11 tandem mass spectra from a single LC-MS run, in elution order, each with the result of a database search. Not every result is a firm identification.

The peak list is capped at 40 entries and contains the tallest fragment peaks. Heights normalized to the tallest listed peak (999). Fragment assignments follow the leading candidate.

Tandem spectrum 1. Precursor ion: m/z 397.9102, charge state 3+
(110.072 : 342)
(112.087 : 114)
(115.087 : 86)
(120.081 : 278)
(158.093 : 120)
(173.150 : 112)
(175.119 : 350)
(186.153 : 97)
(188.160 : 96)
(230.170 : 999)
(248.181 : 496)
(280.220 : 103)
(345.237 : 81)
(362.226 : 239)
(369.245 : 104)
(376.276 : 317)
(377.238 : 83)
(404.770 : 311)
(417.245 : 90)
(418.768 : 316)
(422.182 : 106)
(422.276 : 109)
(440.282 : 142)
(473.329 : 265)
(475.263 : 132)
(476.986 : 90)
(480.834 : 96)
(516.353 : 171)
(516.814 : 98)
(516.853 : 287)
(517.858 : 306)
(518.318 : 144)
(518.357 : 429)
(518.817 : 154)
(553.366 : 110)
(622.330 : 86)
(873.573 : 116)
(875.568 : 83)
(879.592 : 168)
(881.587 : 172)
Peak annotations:
175.12	y(1)
475.26	y(4)
622.33	y(5)
158.09	y(1)-NH3
440.28	b(2)-NH3
553.37	b(3)-NH3
112.09	imm. R-NH3
120.08	imm. F
230.17	whole tag
Possible sequences:
1. (tmt)-RAIFATQR, likely, 80%

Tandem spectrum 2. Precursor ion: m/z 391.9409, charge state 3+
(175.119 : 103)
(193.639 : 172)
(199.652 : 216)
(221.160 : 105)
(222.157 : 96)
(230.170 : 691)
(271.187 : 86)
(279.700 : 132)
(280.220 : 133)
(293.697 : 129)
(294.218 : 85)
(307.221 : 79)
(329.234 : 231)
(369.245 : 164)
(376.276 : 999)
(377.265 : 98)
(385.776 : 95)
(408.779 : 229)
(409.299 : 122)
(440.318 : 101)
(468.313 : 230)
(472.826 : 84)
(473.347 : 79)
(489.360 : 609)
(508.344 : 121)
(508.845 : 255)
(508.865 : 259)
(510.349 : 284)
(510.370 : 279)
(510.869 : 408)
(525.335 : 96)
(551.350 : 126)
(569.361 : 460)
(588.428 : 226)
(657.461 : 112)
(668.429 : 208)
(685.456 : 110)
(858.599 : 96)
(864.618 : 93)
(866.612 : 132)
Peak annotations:
376.28	y(1)
489.36	y(2)
588.43	y(3)
230.17	whole tag
Possible sequences:
1. (tmt)-VGTVVIK(tmt), likely, 65%

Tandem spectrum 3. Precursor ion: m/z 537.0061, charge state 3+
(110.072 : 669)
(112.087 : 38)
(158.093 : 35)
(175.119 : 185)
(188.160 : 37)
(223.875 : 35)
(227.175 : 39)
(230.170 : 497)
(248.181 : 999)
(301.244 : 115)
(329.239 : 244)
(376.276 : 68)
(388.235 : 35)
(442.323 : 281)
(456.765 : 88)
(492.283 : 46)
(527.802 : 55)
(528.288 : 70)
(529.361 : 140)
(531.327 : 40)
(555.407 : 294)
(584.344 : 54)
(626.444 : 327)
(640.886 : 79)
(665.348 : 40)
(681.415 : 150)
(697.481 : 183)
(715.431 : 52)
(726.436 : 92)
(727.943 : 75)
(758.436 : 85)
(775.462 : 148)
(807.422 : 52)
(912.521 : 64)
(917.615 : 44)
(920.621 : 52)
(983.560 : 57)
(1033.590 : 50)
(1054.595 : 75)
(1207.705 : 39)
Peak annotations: -
Possible sequences: no peptide assigned

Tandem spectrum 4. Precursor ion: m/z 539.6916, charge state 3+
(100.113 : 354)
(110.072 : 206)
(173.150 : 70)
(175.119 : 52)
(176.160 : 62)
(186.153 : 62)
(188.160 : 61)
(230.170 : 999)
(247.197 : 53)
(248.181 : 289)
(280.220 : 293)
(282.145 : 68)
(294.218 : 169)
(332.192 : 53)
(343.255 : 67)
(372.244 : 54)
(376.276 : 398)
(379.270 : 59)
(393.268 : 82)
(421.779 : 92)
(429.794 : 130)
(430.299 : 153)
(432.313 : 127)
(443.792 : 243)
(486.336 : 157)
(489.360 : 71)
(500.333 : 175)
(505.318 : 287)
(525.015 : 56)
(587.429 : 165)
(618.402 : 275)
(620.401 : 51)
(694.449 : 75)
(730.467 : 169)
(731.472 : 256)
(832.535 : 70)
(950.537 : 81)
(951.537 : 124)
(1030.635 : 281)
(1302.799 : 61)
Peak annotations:
376.28	y(1)
505.32	y(2)
618.40	y(3)
587.43	b(1)
294.22	b(1)^2
230.17	whole tag
Possible sequences:
1. (tmt)-K(tmt)WLILEK(tmt), likely, 70%

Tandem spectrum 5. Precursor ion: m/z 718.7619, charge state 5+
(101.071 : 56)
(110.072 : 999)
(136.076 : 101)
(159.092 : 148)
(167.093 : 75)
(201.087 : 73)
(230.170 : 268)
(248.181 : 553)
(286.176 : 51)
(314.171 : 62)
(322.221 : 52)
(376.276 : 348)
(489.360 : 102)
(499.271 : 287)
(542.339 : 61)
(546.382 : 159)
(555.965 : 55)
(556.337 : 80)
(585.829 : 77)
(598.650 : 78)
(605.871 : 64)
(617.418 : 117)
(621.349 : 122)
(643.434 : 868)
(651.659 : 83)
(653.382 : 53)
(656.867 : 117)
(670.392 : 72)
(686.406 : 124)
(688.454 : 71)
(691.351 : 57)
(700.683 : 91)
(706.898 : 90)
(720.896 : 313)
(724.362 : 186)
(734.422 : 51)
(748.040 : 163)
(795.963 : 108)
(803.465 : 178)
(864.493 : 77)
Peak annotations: -
Possible sequences: none found

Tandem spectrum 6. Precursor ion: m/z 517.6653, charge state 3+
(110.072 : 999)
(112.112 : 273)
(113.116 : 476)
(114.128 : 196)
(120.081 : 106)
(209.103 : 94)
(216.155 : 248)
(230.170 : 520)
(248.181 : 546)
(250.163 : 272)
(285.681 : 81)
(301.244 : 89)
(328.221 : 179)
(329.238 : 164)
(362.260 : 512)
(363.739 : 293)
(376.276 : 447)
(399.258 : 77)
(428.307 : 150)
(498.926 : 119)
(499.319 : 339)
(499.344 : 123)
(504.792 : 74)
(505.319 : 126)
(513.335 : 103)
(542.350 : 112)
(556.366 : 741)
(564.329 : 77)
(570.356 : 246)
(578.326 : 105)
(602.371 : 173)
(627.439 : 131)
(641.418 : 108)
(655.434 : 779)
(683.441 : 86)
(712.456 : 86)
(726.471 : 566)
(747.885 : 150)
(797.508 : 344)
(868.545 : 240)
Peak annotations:
376.28	y(1)
513.34	y(2)
726.47	b(5)
797.51	b(6)
110.07	imm. H
230.17	whole tag
Possible sequences:
1. (tmt)-QAALLALQHK(tmt), toss-up, 45%

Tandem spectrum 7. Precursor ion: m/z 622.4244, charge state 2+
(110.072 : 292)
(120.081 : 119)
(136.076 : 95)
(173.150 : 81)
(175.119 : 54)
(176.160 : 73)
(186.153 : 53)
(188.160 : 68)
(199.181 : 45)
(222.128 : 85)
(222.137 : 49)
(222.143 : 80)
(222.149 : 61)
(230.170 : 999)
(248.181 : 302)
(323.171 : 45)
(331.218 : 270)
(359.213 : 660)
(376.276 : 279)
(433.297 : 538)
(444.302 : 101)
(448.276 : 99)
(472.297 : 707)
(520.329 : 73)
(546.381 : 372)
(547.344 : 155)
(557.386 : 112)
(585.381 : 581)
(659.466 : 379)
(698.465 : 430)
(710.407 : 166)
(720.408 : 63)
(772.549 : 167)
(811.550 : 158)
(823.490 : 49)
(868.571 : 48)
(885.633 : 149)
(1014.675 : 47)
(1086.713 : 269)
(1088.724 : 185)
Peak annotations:
376.28	y(1)
433.30	y(2)
546.38	y(3)
659.47	y(4)
772.55	y(5)
885.63	y(6)
359.21	b(1)
472.30	b(2)
585.38	b(3)
698.47	b(4)
811.55	b(5)
868.57	b(6)
331.22	a(1)
444.30	a(2)
557.39	a(3)
230.17	whole tag
Possible sequences:
1. (tmt)-ELILLGK(tmt), very likely, 90%
Elemental formula: C53[13C]8H108N10[15N]2O14
Error: +2.0 ppm
Bond coverage: 6 of 6

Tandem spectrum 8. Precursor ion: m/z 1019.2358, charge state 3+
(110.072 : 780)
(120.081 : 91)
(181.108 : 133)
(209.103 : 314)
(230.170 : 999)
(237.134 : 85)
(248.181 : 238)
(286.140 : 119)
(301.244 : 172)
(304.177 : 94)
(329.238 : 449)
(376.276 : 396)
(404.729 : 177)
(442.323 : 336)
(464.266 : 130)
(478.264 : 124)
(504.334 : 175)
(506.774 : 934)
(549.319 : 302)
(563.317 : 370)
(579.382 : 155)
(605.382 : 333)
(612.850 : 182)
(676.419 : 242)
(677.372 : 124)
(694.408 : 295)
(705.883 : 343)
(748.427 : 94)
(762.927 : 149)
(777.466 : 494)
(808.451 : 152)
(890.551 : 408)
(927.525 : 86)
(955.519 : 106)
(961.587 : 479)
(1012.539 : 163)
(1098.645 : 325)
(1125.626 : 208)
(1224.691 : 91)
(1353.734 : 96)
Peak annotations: -
Possible sequences: unassigned
Seems to contain ions of: (tmt)-VIHDNFGIVEGLMTTVHAITATQK(tmt) [z=3] - y(1) 376.28, b(2) 442.32, y(2) 504.33, b(3) 579.38, y(3) 605.38, y(4) 676.42, b(4) 694.41, y(5) 777.47, b(5) 808.45, y(6) 890.55, b(6) 955.52, y(7) 961.59, b(7) 1012.54, y(8) 1098.65, b(8) 1125.63, b(9) 1224.69, b(10) 1353.73

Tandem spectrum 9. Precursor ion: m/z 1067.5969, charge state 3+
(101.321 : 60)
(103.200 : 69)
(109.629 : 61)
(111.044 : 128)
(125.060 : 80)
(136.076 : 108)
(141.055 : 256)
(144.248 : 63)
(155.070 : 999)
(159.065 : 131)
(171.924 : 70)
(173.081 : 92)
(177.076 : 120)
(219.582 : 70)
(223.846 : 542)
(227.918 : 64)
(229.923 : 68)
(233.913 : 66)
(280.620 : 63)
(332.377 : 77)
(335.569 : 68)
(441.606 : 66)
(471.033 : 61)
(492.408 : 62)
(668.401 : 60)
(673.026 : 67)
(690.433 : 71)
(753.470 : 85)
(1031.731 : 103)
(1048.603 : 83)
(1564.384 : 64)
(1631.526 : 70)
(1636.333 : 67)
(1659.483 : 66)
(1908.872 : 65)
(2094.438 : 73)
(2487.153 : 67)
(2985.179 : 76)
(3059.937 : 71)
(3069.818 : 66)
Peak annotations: -
Possible sequences: no reliable match

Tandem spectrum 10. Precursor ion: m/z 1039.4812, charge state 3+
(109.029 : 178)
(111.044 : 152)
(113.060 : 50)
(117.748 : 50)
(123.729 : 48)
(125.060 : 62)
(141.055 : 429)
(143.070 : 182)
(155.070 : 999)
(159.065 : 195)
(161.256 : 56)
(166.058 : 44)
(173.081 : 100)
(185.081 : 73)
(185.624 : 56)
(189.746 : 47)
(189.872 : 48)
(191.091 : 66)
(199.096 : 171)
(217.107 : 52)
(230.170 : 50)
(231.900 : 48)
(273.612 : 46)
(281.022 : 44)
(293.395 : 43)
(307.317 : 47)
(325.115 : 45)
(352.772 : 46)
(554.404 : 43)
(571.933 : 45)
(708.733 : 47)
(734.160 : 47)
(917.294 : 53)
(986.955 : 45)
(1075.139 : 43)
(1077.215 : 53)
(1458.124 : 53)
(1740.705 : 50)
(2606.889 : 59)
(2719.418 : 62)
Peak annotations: -
Possible sequences: unassigned

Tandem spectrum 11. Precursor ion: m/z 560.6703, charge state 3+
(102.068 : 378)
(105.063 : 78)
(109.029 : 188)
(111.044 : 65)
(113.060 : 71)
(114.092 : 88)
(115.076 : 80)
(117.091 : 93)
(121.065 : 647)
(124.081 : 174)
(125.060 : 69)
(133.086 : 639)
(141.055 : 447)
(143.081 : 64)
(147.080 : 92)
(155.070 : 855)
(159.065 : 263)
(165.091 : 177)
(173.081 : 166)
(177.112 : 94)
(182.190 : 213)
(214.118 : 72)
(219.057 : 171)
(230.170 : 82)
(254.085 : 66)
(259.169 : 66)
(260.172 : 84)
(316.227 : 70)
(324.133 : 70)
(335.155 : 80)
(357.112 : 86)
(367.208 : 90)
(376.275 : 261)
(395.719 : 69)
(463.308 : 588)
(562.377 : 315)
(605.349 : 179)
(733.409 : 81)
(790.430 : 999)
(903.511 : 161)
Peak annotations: -
Possible sequences: no peptide assigned

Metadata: The sample under study is from Mus musculus. The study examines how protein isoform usage in the mouse heart changes with age and with isoproterenol-induced pathological hypertrophy, compared with the fetal gene program. Adult and aged mice of both sexes received saline or isoproterenol by osmotic pump for 7 or 14 days. Left ventricle proteomes were multiplexed with TMT 10-plex. Left ventricles homogenized and sonicated, trypsin digested, TMT 10-plex labelled, high-pH reversed-phase fractionated; nanoLC on Easy-nLC, 120 min gradient, Q-Exactive HF DDA top 15. Experimental condition: strain: C57BL/6J; material: heart left ventricle. Digestion protease: trypsin. Peptide fragmentation: HCD.